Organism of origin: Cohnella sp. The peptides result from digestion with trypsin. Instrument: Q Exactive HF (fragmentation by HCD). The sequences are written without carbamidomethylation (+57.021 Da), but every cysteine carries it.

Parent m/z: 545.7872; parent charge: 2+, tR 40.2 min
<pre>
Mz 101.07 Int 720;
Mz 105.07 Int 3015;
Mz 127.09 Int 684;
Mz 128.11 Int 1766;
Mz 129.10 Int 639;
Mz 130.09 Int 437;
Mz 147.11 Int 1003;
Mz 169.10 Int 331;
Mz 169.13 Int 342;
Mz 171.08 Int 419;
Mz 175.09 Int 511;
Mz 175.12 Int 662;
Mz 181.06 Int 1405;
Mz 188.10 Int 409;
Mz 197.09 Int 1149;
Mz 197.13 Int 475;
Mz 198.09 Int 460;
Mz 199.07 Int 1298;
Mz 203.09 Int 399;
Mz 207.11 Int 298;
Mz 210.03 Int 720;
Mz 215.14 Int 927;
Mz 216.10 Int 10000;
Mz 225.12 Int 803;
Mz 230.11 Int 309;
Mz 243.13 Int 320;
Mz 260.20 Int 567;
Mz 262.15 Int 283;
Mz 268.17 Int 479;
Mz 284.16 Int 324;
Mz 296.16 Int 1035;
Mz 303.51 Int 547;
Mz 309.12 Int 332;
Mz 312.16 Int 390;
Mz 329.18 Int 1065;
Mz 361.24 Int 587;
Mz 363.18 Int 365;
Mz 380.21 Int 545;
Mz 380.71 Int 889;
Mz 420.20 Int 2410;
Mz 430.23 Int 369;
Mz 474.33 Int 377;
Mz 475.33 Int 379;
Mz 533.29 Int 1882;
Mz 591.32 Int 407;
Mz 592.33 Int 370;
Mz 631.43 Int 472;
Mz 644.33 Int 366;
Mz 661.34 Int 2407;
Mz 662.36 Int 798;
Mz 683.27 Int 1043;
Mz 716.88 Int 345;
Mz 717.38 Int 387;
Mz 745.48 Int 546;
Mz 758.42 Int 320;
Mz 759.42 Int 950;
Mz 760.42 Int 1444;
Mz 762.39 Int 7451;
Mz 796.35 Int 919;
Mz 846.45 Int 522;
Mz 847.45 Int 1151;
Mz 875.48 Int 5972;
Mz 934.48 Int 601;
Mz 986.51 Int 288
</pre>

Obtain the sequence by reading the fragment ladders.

A precursor at m/z 545.7872 with charge 2+ means a neutral mass of 1089.560 Da.

y series (read from the C-terminus; start 19.018, water plus a proton):
y1 175.12: +156.10 = R
y3 363.18: +188.06 = maybe G + M, or S + T; order not shown
y4 420.20: +57.02 = G
y5 533.29: +113.09 = L/I
y6 661.34: +128.05 = Q
y7 762.39: +101.05 = T
y8 875.48: +113.09 = L/I
From the last y ion up to MH+: 215.09 = maybe N + T, or Q + S; order not shown

b series read N-terminus first; origin at a proton (1.007):
b2 216.10: +215.09 = maybe N + T, or Q + S; order not shown
b3 329.18: +113.08 = L/I
b4 430.23: +101.05 = T

Combined: <215.09>LTQLG<188.06>R. These steps give only the mass of each gap. L is written for L/I.

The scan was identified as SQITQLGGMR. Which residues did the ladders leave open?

The gap of 215.09 is SQ, calculated 215.091.
The gap of 188.06 is GM, calculated 188.062.
The whole peptide comes to 1089.560 Da, against 1089.560 measured.

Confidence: 99%
Peak annotations:
* 216.10 = b2
* 762.39 = y7
* 875.48 = y8
* 420.20 = y4
* 661.34 = y6
* 533.29 = y5
* 199.07 = b2-NH3
* 329.18 = b3
* 215.14 = internal IT
* 101.07 = imm Q
* 175.12 = y1
* 197.13 = internal IT-H2O
* 198.09 = b2-H2O
* 188.10 = a2
* 312.16 = b3-NH3
* 430.23 = b4
* 644.33 = y6-NH3
* 363.18 = y3
* 230.11 = internal TQ
* 986.51 = y9-NH3